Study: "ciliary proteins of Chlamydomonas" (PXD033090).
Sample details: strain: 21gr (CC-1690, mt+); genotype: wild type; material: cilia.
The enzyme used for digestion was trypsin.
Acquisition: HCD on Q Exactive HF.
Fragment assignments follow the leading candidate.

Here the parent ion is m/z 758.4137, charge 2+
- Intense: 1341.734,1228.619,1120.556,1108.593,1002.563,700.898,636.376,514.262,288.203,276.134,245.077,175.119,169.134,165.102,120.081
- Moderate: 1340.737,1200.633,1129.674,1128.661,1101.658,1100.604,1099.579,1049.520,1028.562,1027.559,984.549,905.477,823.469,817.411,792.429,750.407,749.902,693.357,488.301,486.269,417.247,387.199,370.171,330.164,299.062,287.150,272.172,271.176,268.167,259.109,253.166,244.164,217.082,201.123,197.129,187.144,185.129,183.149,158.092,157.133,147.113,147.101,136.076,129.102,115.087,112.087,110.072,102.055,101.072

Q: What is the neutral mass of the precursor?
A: In daltons, 1514.813, from (m/z − 1.00728) × 2.

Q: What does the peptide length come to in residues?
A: Residue count: 12.

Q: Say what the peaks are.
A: y1 = 175.12; y2 = 288.20; y3 = 417.25; y5 = 693.36; y6 = 792.43; y8 = 1002.56; y10(2+) = 636.38; y11(2+) = 700.90; b2 = 245.08; b4 = 514.26; b7 = 823.47; b9 = 1099.58; b10 = 1228.62; y1-NH3 = 158.09; y2-NH3 = 271.18; y8-H2O = 984.55; a2 = 217.08; a3 = 330.16; a10 = 1200.63; p-NH3(2+) = 749.90; imm E = 102.06; imm R-NH3 = 112.09; imm F = 120.08; p-NH3(2+) 13C = 750.41

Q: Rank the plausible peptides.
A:
- DELRPIVFEEIR: almost certain, 99%
Likely also present: ALFRPITVMVPDR, charge 2, m/z 757.93; its peaks: b2 = 185.13; y3 = 387.20; y4 = 486.27; b4 = 488.30; y9 = 1027.56; b10 = 1128.66; b12 = 1340.74